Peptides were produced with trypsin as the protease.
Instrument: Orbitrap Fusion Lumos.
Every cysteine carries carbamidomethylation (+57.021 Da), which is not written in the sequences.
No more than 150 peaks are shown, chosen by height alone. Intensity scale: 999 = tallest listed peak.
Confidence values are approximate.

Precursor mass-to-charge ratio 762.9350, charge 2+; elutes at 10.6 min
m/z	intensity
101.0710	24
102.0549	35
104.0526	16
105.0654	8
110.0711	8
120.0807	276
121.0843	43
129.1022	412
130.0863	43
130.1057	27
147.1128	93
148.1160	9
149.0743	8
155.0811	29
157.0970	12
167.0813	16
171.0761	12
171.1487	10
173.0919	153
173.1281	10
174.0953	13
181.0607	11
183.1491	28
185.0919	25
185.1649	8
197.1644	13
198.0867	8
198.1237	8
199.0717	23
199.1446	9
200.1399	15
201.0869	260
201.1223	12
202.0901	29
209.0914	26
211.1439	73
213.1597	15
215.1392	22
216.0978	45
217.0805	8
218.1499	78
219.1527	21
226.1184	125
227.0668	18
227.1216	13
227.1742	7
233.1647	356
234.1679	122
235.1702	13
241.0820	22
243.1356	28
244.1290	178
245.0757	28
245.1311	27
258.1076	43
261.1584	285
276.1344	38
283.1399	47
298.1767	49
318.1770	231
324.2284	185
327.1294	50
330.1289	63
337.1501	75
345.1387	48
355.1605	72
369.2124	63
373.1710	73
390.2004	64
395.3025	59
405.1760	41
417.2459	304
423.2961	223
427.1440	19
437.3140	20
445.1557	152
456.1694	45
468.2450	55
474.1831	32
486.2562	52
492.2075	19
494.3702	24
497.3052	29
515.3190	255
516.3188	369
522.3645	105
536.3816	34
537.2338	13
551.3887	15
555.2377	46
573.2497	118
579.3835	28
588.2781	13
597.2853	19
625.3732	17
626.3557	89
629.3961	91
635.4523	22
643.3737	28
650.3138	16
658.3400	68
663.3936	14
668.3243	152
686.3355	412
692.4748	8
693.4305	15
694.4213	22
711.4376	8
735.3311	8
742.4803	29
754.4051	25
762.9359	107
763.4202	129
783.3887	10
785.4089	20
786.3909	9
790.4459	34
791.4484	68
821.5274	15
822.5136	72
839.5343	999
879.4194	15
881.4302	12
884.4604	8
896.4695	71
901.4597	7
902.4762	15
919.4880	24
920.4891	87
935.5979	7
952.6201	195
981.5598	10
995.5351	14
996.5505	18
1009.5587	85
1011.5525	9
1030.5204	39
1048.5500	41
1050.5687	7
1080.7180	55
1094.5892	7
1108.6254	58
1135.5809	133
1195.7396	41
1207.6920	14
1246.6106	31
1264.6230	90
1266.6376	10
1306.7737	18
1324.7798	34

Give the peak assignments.
147.1128 = y1 +K; 261.1584 = y2 +N; 318.1770 = y3 +G; 417.2459 = y4 +V; 516.3188 = y5 +V; 629.3961 = y6 +L; 742.4803 = y7 +L; 839.5343 = y8 +P; 952.6201 = y9 +I; 1080.7180 = y10 +K; 1195.7396 = y11 +D; 1324.7798 = y12 +E; 201.0869 = b2 +AE; 330.1289 = b3 +E; 445.1557 = b4 +D; 573.2497 = b5 +K; 686.3355 = b6 +I; 783.3887 = b7 +P; 896.4695 = b8 +L; 1009.5587 = b9 +L; 1108.6254 = b10 +V; 1207.6920 = b11 +V; 129.1022 = y1-H2O; 130.0863 = y1-NH3; 244.1290 = y2-NH3; 822.5136 = y8-NH3; 935.5979 = y9-NH3; 1306.7737 = y12-H2O; 427.1440 = b4-H2O; 555.2377 = b5-H2O; 668.3243 = b6-H2O; 173.0919 = a2; 658.3400 = a6; 981.5598 = a9; 762.9359 = precursor^2; 157.0970 = internal VG; 171.1487 = internal VV-CO; 183.1491 = internal IP-CO; 185.1649 = internal LV-CO; 199.1446 = internal VV; 211.1439 = internal IP; 213.1597 = internal LV; 217.0805 = internal ED-CO; 227.0668 = internal ED-H2O; 227.1742 = internal LL; 245.0757 = internal ED; 324.2284 = internal IPL; 355.1605 = internal EDK-H2O; 373.1710 = internal EDK; 423.2961 = internal PLLV; 437.3140 = internal IPLL; 486.2562 = internal EDKI; 522.3645 = internal PLLVV; 579.3835 = internal PLLVVG; 102.0549 = immonium E; 130.1057 = y1-H2O M+1; 148.1160 = y1 M+1; 174.0953 = a2 M+1; 202.0901 = b2 M+1; 245.1311 = y2-NH3 M+1

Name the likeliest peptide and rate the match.
* AEEDKIPLLVVGNK (secure)

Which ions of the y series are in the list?
y1, y2, y3, y4, y5, y6, y7, y8, y9, y10, y11 and y12.